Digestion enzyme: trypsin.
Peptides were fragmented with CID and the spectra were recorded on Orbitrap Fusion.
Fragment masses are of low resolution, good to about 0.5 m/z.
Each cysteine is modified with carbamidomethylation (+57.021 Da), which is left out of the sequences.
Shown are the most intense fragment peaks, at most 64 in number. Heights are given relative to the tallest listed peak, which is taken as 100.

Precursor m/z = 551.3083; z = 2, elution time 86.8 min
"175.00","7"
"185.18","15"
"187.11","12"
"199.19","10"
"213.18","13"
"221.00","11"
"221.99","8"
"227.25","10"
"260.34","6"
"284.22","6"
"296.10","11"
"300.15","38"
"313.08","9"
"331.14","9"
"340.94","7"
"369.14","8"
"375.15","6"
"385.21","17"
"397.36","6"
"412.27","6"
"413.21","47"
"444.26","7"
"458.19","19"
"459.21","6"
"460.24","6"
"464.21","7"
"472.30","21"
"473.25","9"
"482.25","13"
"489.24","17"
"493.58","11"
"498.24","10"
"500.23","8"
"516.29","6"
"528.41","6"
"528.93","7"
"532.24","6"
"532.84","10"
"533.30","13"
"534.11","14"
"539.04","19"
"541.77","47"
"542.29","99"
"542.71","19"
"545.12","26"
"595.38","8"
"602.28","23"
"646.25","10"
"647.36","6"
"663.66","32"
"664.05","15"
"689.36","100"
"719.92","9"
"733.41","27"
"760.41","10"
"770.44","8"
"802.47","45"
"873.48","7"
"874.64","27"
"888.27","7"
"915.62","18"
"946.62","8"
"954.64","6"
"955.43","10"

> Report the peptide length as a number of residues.
It contains 10 residues.

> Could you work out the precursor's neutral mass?
1100.602 Da. Working: subtract the proton mass 1.00728 from the m/z, then multiply by 2.

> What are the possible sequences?
GELISLNDLK
Probability correct: 0.99

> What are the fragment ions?
b2 = 187.11; y2 = 260.34; b3 = 300.15; y3 = 375.15; a4 = 385.21; b4 = 413.21; y8++ = 458.19; a5 or y4-NH3 = 472.30; b5-H2O = 482.25; y4 = 489.24; b5 = 500.23; prec-H2O++ = 542.29; b6-H2O = 595.38; y5 = 602.28; y6 = 689.36; y7 = 802.47; y8 = 915.62; b9 = 955.43